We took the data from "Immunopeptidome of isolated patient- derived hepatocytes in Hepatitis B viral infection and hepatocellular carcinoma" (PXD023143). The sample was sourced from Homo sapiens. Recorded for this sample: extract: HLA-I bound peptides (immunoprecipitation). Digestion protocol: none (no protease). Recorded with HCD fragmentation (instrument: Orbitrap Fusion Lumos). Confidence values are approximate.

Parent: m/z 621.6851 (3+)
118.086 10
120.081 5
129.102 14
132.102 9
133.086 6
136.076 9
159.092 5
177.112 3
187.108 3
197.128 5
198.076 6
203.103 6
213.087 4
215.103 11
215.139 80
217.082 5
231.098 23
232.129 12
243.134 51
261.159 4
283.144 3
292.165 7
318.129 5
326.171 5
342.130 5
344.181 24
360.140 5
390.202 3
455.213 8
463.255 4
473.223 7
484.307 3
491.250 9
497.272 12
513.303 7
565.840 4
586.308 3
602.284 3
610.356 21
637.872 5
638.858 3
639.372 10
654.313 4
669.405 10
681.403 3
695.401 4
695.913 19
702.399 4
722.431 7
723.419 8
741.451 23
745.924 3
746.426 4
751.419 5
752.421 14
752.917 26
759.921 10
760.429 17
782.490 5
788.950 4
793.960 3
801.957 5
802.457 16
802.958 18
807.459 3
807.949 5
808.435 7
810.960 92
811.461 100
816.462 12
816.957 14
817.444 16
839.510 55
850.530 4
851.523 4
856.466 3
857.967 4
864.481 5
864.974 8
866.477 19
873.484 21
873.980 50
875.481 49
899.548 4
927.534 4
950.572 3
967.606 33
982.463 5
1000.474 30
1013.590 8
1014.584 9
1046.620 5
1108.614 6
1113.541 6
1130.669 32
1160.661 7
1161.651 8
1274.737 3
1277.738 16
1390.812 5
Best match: LETELFYKGIRPAINV, confident
PTMs: none; Monoisotopic mass: 1862.0302 Da; Matched intensity: 65%; Backbone bonds with an ion: 14 of 15; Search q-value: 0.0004; Source protein: ATP synthase F(1) complex subunit alpha, mitochondrial (ATP5F1A, P25705); Taxon: Homo sapiens; Stretches of unproven order: P12-A13
Labelled peaks:
118.086: y1
232.129: y2
513.303: y5
669.405: y6
782.490: y7
839.510: y8
967.606: y9
484.307: y9²⁺
1130.669: y10
565.840: y10²⁺
1277.738: y11
639.372: y11²⁺
1390.812: y12
695.913: y12²⁺
760.429: y13²⁺
810.960: y14²⁺
875.481: y15²⁺
243.134: b2
344.181: b3
473.223: b4
586.308: b5
759.921: b13²⁺
816.462: b14²⁺
873.484: b15²⁺
215.103: y2-NH3
950.572: y9-NH3
801.957: y14-H2O²⁺
866.477: y15-H2O²⁺
326.171: b3-H2O
455.213: b4-H2O
807.459: b14-H2O²⁺
807.949: b14-NH3²⁺
864.481: b15-H2O²⁺
864.974: b15-NH3²⁺
215.139: a2
203.103: int. ET-CO
213.087: int. ET-H2O
231.098: int. ET
261.159: int. LF
292.165: int. YK
342.130: int. ETE-H2O
360.140: int. ETE
390.202: int. ELF
491.250: int. TELF
120.081: imm(F)
136.076: imm(Y)
811.461: y14²⁺ 13C